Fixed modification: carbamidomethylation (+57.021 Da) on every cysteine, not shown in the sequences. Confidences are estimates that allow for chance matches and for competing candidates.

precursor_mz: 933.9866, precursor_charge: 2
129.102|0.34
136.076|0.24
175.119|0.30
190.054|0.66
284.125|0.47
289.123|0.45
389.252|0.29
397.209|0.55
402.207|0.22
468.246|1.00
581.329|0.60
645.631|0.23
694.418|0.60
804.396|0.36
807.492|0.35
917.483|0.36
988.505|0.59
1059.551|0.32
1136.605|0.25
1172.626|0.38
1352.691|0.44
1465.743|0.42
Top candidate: [Acetyl]-M[Oxidation]VLLESEQFLTELTR 99%
PTMs: acetylation on the N-terminus and oxidation on M1
Chemical formula: C82H135N19O28S
Share of listed intensity explained: 28%
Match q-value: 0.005
Protein match: Signal recognition particle 14 kDa protein (SRP14, P37108)
Organism: Homo sapiens
Precursor neutral mass: 1865.959 Da
Ions assigned: y1 175.119, y3 389.252, y9 1136.605, y12 1465.743, b1 190.054, b2 289.123, b3 402.207

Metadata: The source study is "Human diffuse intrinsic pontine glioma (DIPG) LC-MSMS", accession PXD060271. Organism of origin: Homo sapiens. Proteolytic enzyme: trypsin. Peptides were fragmented with HCD and the spectra were recorded on Q Exactive HF.